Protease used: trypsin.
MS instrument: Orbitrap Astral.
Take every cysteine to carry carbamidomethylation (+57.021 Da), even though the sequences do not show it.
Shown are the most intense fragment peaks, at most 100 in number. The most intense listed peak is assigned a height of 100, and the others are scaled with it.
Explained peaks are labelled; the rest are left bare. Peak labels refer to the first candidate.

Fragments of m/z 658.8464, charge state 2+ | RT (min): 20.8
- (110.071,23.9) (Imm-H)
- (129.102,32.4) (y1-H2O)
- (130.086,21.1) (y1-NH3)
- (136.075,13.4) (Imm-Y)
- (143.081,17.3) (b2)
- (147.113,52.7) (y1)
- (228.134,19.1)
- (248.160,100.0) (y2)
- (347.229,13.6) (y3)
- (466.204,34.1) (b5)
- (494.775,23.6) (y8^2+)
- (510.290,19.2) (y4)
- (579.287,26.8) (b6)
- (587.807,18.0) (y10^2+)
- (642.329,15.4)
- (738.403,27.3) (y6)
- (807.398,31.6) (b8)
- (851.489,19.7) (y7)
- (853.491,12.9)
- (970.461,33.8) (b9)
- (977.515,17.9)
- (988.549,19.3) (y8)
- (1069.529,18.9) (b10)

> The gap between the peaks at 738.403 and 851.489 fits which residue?
The match is leucine or isoleucine (L/I): gap 113.086, residue mass 113.084.

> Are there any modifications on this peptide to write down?
No, none.

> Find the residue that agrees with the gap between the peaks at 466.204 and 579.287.
The distance between the peaks is 113.083, which fits the residue mass of leucine or isoleucine (L/I), 113.084.

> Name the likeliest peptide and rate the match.
AAGEHIIDYVTK
Posterior probability: 0.99

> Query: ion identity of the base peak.
The ion observed at m/z 248.160 is y2. It represents the last 2 residues (TK), charge 1+.

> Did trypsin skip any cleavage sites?
No missed sites.

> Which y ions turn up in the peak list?
y1, y2, y3, y4, y6, y7, y8 and y10.